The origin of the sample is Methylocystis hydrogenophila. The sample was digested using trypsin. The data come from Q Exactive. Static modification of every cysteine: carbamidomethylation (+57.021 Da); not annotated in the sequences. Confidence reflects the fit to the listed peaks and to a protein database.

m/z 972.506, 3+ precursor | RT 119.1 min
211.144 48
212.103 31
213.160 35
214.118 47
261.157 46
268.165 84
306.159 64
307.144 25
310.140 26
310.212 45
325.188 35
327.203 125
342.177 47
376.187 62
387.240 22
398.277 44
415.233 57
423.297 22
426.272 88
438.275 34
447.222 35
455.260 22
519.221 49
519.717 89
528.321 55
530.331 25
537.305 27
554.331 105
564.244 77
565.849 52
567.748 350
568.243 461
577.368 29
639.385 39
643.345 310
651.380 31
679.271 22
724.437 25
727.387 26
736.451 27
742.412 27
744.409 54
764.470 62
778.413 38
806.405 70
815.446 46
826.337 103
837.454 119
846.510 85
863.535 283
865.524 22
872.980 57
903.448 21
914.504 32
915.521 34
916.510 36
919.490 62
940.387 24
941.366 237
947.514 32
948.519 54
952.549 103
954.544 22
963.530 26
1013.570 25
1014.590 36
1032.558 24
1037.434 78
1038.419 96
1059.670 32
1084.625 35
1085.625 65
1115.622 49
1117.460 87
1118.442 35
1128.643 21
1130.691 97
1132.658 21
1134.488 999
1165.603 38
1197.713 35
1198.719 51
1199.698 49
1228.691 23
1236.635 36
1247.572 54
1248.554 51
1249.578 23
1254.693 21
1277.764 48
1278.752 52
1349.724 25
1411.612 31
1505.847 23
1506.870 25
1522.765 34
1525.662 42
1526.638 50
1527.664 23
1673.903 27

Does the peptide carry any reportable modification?
No reportable modification.

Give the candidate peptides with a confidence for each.
LVNVQPLVPVAFIDYIPPNFDEEMR
ID confidence: 99%

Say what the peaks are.
211.144 → internal PL
212.103 → internal PN
213.160 → b2
214.118 → internal VN
261.157 → internal FI
268.165 → internal PVA
306.159 → y2
310.212 → internal PLV
325.188 → internal VQP
327.203 → b3
342.177 → internal NVQ
376.187 → internal FID
398.277 → a4
415.233 → internal PVAF
426.272 → b4
438.275 → internal VQPL
447.222 → internal AFID
519.221 → y8^2
528.321 → internal PVAFI
537.305 → b5-NH3
554.331 → b5
564.244 → y4
567.748 → y9^2
577.368 → internal PLVPVA
643.345 → internal PVAFID
651.380 → b6
679.271 → y5
764.470 → b7
826.337 → y6
846.510 → b8-NH3
863.535 → b8
940.387 → y7
1037.434 → y8
1117.460 → y9-NH3
1130.691 → b11
1134.488 → y9
1247.572 → y10
1277.764 → b12
1525.662 → y12

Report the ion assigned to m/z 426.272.
You are looking at b4 at m/z 426.272, which corresponds to the first 4 residues (LVNV), charge 1+.